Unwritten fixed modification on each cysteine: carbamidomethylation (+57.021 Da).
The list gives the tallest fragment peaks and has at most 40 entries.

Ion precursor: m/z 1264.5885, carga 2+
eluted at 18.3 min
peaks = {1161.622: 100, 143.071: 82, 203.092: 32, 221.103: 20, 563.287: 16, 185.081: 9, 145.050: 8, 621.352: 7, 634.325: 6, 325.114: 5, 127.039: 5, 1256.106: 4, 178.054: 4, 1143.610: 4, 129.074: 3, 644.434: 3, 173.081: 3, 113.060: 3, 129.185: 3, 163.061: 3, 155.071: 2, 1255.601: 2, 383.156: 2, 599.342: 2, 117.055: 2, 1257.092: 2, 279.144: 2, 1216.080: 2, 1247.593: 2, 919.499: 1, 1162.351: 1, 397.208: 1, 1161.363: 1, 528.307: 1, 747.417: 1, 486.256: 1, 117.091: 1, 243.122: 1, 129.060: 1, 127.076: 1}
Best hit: EVVAGSHELGQ[Deamidated]DYEHVTMLQER
Probability: 15%
Also possible: EVVAGSHELGQDYEHVTMLQ[Deamidated]ER (15%); EVVAGSHELGQDYEHVTMLQER at M+1 (5%)
Measured neutral mass: 2527.162 Da
Fragment ions, taking the likeliest candidate:
precursor-18^2: 1255.601
precursor-18^2 13C: 1256.106

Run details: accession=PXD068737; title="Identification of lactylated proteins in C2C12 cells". In terms of species, the sample is from Mus musculus. The sample: strain: C2C12; material: cells; treatment: lactate; dose: 50 mM; extract: anti-lactyl-lysine immunoprecipitation. The peptides result from digestion with trypsin. Which instrument and fragmentation? Orbitrap Exploris 480 and HCD.